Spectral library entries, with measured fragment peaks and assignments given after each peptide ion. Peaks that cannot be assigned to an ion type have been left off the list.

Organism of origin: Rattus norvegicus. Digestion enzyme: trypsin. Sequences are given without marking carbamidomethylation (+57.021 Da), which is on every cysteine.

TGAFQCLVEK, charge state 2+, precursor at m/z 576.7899
peak 101.072 I=25 (Imm-Q)
peak 120.081 I=100 (Imm-F)
peak 129.102 I=32 (y1-18)
peak 130.086 I=23 (y1-17)
peak 131.082 I=23 (a2)
peak 133.043 I=4 (Imm-C(cam))
peak 147.113 I=33 (y1)
peak 159.076 I=85 (b2)
peak 185.165 I=35 (LV-28 internal)
peak 212.103 I=13 (b3-18)
peak 213.160 I=12 (LV internal)
peak 230.114 I=33 (b3)
peak 246.127 I=15 (CL-28 internal)
peak 258.145 I=19 (y2-18)
peak 274.122 I=10 (CL internal)
peak 276.134 I=17 (FQ internal)
peak 276.156 I=14 (y2)
peak 375.223 I=11 (y3)
peak 488.307 I=9 (y4)
peak 648.341 I=16 (y5)
peak 759.372 I=11 (y6-17)
peak 776.395 I=13 (y6)
peak 923.458 I=8 (y7)
Estimated confidence: very high

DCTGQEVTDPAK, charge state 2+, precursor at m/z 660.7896
peak 129.102 I=14 (y1-18)
peak 147.113 I=25 (y1)
peak 159.076 I=13 (TG internal)
peak 201.123 I=12 (y2-17)
peak 218.149 I=14 (y2)
peak 276.065 I=28 (b2)
peak 315.203 I=100 (y3)
peak 531.278 I=14 (y5)
peak 630.343 I=16 (y6)
peak 944.465 I=13 (y9)
Estimated confidence: very high